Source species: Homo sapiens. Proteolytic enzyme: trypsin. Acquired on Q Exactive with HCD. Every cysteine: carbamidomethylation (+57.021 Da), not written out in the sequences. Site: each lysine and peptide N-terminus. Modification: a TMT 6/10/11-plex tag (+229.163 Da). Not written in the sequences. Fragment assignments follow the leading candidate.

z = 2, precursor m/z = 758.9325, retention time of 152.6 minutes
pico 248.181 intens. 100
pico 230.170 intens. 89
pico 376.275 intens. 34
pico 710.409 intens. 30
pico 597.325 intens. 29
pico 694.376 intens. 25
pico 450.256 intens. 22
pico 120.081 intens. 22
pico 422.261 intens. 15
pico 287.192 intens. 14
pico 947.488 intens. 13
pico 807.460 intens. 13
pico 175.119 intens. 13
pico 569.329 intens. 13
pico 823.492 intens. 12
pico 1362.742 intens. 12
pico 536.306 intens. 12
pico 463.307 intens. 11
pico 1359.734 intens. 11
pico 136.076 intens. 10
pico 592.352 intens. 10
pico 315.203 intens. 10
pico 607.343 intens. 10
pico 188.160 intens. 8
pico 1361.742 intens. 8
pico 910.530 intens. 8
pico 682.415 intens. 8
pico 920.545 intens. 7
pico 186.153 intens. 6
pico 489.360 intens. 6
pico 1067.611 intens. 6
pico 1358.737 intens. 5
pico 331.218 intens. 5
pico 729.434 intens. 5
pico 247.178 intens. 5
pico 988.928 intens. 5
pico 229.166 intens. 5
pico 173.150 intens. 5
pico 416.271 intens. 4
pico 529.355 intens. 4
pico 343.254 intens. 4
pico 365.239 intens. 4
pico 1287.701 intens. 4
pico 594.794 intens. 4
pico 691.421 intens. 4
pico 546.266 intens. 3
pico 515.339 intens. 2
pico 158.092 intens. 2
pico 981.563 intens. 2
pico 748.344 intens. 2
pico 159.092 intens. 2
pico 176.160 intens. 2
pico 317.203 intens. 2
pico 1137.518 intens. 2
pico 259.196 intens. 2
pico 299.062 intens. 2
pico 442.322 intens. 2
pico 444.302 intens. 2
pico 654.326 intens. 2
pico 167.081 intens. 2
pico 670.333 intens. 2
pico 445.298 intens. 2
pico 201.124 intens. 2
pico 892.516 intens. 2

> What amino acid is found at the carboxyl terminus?
Lysine, written K.

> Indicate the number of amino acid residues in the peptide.
Its length is 9 residues.

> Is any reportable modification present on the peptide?
No.

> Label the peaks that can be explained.
376.275 = y1 +K, 536.306 = y2 +C, 607.343 = y3 +A, 694.376 = y4 +S, 807.460 = y5 +I, 920.545 = y6 +L, 1067.611 = y7 +F, 287.192 = b1 +G, 450.256 = b2 +Y, 597.325 = b3 +F, 710.409 = b4 +L, 823.492 = b5 +I, 910.530 = b6 +S, 981.563 = b7 +A, 892.516 = b6-18, 259.196 = a1, 422.261 = a2, 569.329 = a3, 682.415 = a4, 201.124 = internal-IS, 120.081 = immonium F, 136.076 = immonium Y, 230.170 = whole tag

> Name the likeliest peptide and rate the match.
GYFLISACK
Confidence: confident
Not ruled out: none